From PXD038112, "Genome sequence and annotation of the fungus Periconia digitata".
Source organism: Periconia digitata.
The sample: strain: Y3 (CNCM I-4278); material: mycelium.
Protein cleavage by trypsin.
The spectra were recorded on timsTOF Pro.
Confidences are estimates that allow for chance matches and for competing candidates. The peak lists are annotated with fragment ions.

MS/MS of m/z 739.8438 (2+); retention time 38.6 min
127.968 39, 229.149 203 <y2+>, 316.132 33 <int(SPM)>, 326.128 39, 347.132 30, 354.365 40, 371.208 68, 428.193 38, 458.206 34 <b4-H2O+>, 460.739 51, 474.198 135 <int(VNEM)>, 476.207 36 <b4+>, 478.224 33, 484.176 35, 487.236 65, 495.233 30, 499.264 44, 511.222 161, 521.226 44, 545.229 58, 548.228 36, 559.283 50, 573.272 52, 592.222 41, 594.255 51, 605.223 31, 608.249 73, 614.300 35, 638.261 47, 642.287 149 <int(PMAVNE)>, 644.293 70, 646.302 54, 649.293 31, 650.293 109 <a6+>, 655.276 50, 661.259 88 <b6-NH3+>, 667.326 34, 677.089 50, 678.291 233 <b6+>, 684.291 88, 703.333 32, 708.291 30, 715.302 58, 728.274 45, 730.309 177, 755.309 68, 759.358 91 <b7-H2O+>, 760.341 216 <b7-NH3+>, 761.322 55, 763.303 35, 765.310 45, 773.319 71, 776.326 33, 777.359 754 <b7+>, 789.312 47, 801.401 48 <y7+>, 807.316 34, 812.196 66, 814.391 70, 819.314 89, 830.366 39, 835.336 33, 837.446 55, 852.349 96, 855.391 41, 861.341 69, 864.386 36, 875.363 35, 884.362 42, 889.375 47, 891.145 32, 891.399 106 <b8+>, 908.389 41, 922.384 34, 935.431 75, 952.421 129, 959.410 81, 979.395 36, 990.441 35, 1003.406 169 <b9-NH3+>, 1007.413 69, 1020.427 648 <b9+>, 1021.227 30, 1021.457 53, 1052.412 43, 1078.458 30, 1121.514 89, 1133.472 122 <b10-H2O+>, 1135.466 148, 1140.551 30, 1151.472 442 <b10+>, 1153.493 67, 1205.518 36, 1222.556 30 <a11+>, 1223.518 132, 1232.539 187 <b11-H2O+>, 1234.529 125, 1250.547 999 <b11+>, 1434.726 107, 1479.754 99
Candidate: QYSPMAVNEMVPL - near certain, 99%
PTMs: none; Elemental formula: C65H103N15O20S2; Error: -14.5 ppm; Matched intensity: 52%; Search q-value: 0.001; Protein match: ATP synthase subunit alpha (PDIGIT_LOCUS2153, A0A9W4U388); Residues: 476-488; Taxon: Periconia digitata; Observed mass: 1477.673 Da; Termini: one end was not made by the enzyme; Order not fixed by the main ion series: Q1-P4, M5-A6, P12-L13